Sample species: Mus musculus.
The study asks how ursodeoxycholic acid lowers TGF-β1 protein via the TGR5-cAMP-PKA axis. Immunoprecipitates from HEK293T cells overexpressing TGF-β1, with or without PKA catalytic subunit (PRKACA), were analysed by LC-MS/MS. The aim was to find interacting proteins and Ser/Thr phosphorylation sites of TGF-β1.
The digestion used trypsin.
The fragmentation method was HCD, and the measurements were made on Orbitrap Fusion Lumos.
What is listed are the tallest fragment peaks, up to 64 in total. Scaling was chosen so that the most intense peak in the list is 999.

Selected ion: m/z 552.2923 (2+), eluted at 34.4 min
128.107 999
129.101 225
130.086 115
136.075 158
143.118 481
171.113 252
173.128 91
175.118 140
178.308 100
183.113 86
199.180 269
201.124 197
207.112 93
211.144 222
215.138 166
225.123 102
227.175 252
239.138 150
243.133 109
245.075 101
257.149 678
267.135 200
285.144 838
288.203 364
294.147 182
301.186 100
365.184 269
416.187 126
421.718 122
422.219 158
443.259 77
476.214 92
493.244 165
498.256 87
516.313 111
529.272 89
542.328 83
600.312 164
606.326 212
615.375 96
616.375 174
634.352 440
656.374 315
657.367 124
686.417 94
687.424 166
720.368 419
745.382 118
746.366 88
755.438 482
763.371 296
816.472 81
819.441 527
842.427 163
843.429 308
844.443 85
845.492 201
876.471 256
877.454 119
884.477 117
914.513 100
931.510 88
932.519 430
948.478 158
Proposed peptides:
* [Acetyl]-LEVNLQAM[Oxidation]K (prob. 0.85)
PTMs: acetylation on the N-terminus and oxidation on M8 | Molecular formula: C47H82N12O16S | Share of listed intensity explained: 45% | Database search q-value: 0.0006 | From protein: Myosin-9 (Myh9, Q8VDD5) | Taxon: Mus musculus | Order taken from the database: M8-K9
Fragment matches: a1 128.107, y1-H2O 129.101, y1-NH3 130.086, a2 257.149, b2-H2O 267.135, b2 285.144, y2 294.147, y3-CH4SO 301.186, y3 365.184, y4-NH3 476.214, y4 493.244, b4 498.256, y5-CH4SO 542.328, y5 606.326, y6-CH4SO 656.374, y6 720.368, y7-CH4SO 755.438, y7 819.441, y8-CH4SO 884.477, y8 948.478